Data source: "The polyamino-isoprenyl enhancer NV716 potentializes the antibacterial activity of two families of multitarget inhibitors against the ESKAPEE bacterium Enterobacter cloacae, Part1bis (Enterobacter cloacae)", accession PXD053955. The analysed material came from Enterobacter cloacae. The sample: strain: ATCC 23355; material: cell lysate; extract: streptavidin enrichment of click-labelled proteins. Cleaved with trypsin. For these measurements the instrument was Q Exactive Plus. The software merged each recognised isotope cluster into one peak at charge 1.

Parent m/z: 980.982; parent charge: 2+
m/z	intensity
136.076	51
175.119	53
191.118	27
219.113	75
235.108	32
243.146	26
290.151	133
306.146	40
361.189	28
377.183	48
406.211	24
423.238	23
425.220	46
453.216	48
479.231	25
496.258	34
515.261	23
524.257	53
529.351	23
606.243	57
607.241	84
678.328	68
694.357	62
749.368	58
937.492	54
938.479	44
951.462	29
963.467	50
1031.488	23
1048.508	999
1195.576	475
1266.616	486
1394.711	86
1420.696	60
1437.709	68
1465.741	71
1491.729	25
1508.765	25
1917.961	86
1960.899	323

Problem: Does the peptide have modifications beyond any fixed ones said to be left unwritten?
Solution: Yes, it bears carbamylation on K6.

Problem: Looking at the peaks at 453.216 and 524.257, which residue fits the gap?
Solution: The gap comes to 71.041. The residue that fits is alanine (A), residue mass 71.037.

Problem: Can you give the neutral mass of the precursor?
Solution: Applying (m/z − 1.00728) × 2 yields 1959.949 Da.

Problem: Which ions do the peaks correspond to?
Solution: 175.12 = y1, 423.24 = y3, 694.36 = y6, 951.46 = y8, 1048.51 = y9, 1195.58 = y10, 1266.62 = y11, 1437.71 = y12, 1508.77 = y13, 219.11 = b2, 290.15 = b3, 453.22 = b4, 524.26 = b5, 406.21 = y3-17, 1031.49 = y9-17, 1420.70 = y12-17, 1491.73 = y13-17, 678.33 = b6-17, 749.37 = b7-17, 191.12 = a2, 425.22 = a4, 496.26 = a5, 235.11 = internal AY, 243.15 = internal AK[+43.0058], 306.15 = internal AAY, 377.18 = internal AAYA, 136.08 = imm Y

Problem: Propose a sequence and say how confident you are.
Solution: FAAYAK[+43.0058]AFPQEAAEFTR (very likely)

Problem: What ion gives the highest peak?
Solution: m/z: 1048.508 | Ion: y9 | Description: the last 9 residues (PQEAAEFTR), charge 1+

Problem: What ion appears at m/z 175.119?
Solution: m/z 175.119, ion y1, the last residue (R), charge 1+.

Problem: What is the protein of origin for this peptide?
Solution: Transketolase (tkt, A0A330GKW5), residues 311 to 327; number of other genes with the same peptide: 3.